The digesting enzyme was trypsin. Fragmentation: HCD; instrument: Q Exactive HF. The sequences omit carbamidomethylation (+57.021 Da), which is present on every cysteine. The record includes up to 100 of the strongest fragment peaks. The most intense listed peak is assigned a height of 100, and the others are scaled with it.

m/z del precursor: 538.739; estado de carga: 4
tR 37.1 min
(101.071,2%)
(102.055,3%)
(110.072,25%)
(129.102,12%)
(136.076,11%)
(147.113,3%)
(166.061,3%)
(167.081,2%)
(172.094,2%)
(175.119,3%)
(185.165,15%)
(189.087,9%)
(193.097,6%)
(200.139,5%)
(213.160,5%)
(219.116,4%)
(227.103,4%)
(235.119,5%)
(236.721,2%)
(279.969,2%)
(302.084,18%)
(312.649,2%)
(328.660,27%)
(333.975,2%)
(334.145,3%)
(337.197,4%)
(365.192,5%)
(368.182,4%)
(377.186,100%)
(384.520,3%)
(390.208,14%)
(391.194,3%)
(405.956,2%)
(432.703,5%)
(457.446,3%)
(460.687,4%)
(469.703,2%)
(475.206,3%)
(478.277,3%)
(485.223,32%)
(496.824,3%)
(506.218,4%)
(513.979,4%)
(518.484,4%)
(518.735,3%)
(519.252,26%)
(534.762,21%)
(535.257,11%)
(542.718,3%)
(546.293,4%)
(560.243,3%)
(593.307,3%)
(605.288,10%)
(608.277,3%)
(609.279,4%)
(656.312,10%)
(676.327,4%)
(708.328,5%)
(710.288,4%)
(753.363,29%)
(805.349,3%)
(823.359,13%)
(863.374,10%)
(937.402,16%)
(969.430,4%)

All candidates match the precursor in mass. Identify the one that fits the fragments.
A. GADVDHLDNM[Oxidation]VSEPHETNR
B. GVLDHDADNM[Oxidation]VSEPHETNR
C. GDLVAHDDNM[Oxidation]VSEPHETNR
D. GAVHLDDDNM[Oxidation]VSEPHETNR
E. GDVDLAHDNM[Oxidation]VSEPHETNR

Answer: D
b and y ions matched in the spectrum: 15 for A, 15 for B, 16 for C, 18 for D and 15 for E.

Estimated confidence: 99%
Marked peaks:
101.071 a2
102.055 E immonium
110.072 H immonium
175.119 y1
200.139 a3
227.103 int(EP)
235.119 int(PH)
328.660 y5++
334.145 int(M[Oxidation]VS)
337.197 a4
365.192 b4
368.182 y6-H2O++
377.186 y6++
390.208 y3
432.703 y7-H2O++
460.687 b9-NH3++
478.277 b5
485.223 y8++
519.252 y4
534.762 y9++
542.718 b10++
593.307 b6
608.277 y10++
656.312 y5
708.328 b7
753.363 y6
805.349 b8-H2O
823.359 b8
937.402 b9
969.430 y8